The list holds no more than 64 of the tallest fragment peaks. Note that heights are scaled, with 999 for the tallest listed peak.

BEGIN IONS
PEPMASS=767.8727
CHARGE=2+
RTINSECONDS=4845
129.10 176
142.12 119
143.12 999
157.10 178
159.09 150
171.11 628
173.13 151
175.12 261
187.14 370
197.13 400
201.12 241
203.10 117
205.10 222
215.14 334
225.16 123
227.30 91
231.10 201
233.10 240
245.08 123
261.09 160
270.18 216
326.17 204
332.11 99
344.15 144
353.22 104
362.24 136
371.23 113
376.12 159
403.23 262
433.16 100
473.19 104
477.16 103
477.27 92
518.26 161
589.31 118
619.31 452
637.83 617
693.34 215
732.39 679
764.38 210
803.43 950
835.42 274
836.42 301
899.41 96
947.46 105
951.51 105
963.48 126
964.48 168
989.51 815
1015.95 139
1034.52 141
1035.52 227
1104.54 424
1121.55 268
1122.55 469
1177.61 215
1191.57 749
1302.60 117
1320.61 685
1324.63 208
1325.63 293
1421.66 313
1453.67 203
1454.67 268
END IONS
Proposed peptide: ITESDWALTDVER - very high, 99%
Mods: none | Precursor mass error: -0.2 ppm | Explained intensity: 46% | Bonds covered: 11 of 12 | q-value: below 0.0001 | Neutral mass: 1533.731 Da | Order not fixed by the main ion series: V11-E12
Matched peaks:
- imm W, 159.09
- y1, 175.12
- a2, 187.14
- b2-H2O, 197.13
- int(TE-CO), 203.10
- b2, 215.14
- int(TE), 231.10
- b3-H2O, 326.17
- int(ESD), 332.11
- int(DVE), 344.15
- y3, 403.23
- int(TESD), 433.16
- y4, 518.26
- y5, 619.31
- y6, 732.39
- y7, 803.43
- y8, 989.51
- y9, 1104.54
- y10, 1191.57
- y11-H2O, 1302.60
- y11, 1320.61
- y12, 1421.66

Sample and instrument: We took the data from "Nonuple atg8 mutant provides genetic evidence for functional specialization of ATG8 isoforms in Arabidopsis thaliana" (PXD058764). The specimen is from Arabidopsis thaliana. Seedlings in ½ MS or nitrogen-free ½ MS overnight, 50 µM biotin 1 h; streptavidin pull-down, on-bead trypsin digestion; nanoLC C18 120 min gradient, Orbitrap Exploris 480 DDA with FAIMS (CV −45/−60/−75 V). Digestion protease: trypsin. These are HCD spectra acquired on Orbitrap Exploris 480.